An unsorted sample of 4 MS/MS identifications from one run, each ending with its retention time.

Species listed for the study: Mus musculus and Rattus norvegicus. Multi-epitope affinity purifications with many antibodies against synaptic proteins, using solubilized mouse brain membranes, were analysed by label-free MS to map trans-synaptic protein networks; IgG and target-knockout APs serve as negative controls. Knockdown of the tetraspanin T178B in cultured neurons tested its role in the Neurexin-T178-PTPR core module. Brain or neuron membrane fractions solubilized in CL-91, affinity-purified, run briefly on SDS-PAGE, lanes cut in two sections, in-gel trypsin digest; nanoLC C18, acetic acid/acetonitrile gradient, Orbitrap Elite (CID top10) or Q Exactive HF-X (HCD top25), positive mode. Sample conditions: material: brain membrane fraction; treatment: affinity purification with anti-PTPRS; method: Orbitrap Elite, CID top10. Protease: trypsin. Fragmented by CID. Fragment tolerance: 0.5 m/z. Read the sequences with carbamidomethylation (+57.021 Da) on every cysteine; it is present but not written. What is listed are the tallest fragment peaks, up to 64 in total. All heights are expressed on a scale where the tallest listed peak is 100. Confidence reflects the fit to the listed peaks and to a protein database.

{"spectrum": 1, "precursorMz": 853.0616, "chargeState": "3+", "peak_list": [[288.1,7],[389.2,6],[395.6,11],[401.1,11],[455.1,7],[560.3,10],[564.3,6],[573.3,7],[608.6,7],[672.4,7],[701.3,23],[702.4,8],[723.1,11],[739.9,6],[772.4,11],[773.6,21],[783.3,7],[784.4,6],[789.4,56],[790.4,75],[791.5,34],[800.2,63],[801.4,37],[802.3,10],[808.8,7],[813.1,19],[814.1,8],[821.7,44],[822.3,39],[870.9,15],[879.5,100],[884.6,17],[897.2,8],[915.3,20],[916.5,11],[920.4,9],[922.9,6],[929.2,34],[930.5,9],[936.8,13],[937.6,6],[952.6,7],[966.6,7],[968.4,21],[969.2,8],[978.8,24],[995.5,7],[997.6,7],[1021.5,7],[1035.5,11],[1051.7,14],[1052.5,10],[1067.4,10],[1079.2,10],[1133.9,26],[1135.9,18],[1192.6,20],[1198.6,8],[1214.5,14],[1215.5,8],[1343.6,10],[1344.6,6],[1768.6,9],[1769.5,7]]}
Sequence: YQYFVVDPMAEYNM(ox)PEYILR
Confidence: almost certain, 99%
What each peak is:
288.1: y2
564.3: y4
790.4: y6
395.6: y6^2+
773.6: y12^2+
821.7: y13^2+
879.5: y14^2+
929.2: y15^2+
978.8: y16^2+
1133.9: y18^2+
455.1: b3
701.3: b5
800.2: b6
915.3: b7
884.6: b14^2+
997.6: b16^2+
1079.2: b17^2+
1135.9: b18^2+
772.4: y6-H2O
783.3: b6-NH3
995.5: b8-NH3
401.1: y3 or b6^2+
870.9: y14-NH3^2+ or y14-H2O^2+
920.4: y7-NH3 or y15-NH3^2+
1051.7: y8 or y17^2+
1214.5: y9 or b10
1343.6: y10 or b11
702.4: b5 isotope
791.5: y6 isotope
916.5: b7 isotope
Elution time: 72.8 minutes

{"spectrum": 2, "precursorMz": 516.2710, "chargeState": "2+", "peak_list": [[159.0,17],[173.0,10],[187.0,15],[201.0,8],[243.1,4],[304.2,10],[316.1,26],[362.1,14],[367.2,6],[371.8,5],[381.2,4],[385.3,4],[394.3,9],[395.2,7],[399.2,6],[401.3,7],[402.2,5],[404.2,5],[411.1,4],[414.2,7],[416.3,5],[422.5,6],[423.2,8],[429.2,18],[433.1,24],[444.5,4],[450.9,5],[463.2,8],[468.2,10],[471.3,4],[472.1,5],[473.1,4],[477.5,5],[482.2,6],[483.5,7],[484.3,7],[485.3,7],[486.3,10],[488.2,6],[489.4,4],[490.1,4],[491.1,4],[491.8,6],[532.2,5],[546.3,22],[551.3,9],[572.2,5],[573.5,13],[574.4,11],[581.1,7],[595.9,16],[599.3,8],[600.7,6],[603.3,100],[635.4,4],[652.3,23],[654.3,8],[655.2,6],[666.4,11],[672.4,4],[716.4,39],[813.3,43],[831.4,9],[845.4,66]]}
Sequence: SVELGLEER
Confidence: almost certain, 99%
What each peak is:
304.2: y2
433.1: y3
546.3: y4
603.3: y5
716.4: y6
845.4: y7
423.2: y7^2+
187.0: b2
316.1: b3
429.2: b4
486.3: b5
599.3: b6
411.1: b4-H2O
468.2: b5-H2O
159.0: a2
Elution time: 41.3 minutes

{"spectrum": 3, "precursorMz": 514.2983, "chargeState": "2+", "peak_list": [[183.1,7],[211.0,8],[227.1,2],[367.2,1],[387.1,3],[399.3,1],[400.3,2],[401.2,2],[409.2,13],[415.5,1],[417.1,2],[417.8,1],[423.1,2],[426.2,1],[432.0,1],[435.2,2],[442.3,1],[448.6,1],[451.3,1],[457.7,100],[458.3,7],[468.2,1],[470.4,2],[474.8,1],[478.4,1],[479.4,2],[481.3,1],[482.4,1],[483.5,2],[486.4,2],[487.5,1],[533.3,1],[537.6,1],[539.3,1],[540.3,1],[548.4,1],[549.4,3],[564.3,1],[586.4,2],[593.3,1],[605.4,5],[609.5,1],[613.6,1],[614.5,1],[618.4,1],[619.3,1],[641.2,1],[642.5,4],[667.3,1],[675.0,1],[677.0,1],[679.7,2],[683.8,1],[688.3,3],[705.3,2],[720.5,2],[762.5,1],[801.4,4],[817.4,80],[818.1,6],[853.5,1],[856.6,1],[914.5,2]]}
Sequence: LPPDGLFLR
Confidence: almost certain, 99%
What each peak is:
435.2: y3
605.4: y5
720.5: y6
817.4: y7
409.2: y7^2+
457.7: y8^2+
211.0: b2
400.3: y7-H2O^2+
183.1: a2
Elution time: 59.5 minutes

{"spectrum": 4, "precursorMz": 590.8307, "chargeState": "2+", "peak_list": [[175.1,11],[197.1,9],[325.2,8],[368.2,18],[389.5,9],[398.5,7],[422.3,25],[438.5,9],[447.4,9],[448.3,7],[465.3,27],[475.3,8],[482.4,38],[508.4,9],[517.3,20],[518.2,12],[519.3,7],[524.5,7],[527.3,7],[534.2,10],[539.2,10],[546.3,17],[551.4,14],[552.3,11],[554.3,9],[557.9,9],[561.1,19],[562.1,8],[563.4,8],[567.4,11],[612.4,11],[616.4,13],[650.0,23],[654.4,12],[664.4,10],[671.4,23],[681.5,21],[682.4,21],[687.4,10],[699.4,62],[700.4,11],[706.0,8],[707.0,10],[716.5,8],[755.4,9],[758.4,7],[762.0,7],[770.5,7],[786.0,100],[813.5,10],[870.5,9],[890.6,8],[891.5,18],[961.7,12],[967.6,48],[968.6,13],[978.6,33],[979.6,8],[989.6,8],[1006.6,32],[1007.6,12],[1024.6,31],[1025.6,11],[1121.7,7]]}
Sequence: RGPGPFSPPLR
Confidence: almost certain, 99%
What each peak is:
175.1: y1
482.4: y4
716.5: y6
813.5: y7
870.5: y8
967.6: y9
1024.6: y10
368.2: b4
465.3: b5
612.4: b6
699.4: b7
1006.6: b10
197.1: b2-NH3
682.4: b7-NH3
989.6: b10-NH3
671.4: a7
978.6: a10
447.4: b9^2+ or b5-H2O
700.4: b7 isotope
968.6: y9 isotope
1025.6: y10 isotope
Elution time: 39.9 minutes